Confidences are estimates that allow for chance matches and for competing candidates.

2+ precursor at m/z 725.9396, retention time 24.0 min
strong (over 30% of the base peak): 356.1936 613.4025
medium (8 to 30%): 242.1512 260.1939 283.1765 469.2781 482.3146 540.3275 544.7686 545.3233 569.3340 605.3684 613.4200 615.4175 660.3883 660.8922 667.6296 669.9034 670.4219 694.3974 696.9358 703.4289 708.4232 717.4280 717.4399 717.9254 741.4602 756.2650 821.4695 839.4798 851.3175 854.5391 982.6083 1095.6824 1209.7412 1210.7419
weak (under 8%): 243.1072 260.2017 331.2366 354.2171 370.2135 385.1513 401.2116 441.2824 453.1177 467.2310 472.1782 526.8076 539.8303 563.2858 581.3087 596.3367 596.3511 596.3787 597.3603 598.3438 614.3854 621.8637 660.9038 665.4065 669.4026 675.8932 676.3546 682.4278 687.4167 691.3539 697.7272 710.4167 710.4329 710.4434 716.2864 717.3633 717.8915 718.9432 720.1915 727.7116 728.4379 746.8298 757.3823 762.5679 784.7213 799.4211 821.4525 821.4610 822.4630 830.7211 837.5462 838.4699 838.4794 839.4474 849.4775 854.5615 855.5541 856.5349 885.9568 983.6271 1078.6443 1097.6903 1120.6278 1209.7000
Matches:
1. LQNLQLQPGKAKL (0.99)
Molecular formula: C65H115N19O18 | Intensity explained: 47% | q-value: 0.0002 | Neutral mass: 1449.865 Da | Residues whose order the peaks leave open: P8-K10
Annotated peaks: 613.4025: y6+, 356.1936: b3+, 605.3684: y11++, 660.8922: y12-NH3++, 982.6083: y9+, 1210.7419: y11+ isotope, 1209.7412: y11+, 660.3883: b12++, 741.4602: y7+, 854.5391: y8+, 260.1939: y2+, 1095.6824: y10+, 469.2781: b4+, 283.1765: internal PGK, 717.9254: precursor-NH3++ isotope, 717.4280: precursor-NH3++, 242.1512: b2+, 710.4167: b6+, 669.4026: y12++, 596.3511: b11++, 243.1072: internal QN, 596.3787: y6-NH3+, 331.2366: y3+, 682.4278: a6+, 539.8303: y10-NH3++, 441.2824: a4+, 821.4525: b7-NH3+, 838.4794: b7+, 1078.6443: y10-NH3+, 1120.6278: b10+

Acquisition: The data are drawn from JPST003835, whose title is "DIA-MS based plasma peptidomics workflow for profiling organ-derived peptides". Source organism: Mus musculus. Recorded for this sample: material: liver; extract: endogenous peptide extract. These are peptides measured without any protease digest. Spectrometer: timsTOF HT.